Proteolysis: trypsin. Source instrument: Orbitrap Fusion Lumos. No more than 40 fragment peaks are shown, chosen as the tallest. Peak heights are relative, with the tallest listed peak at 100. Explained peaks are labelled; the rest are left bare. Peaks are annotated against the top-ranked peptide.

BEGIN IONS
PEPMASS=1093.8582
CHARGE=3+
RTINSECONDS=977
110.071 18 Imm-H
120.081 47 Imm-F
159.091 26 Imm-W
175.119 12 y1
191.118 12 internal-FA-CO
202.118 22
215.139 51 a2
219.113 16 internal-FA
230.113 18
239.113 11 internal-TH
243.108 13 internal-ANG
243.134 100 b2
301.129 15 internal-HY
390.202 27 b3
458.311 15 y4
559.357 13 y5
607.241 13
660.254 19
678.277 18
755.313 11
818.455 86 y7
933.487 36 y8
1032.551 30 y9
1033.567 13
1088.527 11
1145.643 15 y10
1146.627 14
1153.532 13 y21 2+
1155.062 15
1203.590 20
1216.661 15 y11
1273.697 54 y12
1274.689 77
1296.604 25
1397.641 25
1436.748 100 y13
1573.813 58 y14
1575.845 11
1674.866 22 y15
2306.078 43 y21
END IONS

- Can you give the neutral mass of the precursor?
  Using (m/z − 1.00728) × 3, the mass is 3278.553 Da.

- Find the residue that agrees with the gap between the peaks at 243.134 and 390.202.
  The step is 147.068; phenylalanine (F) has residue mass 147.068 and matches it.

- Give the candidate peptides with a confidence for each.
  LEFANGGWVMNDEAATHYGAIVDQMTLGLR
Probability correct: 99%

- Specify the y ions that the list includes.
  y1, y4, y5, y7, y8, y9, y10, y11, y12, y13, y14, y15 and y21.

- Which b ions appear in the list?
  b2 and b3.

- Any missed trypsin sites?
  It has none.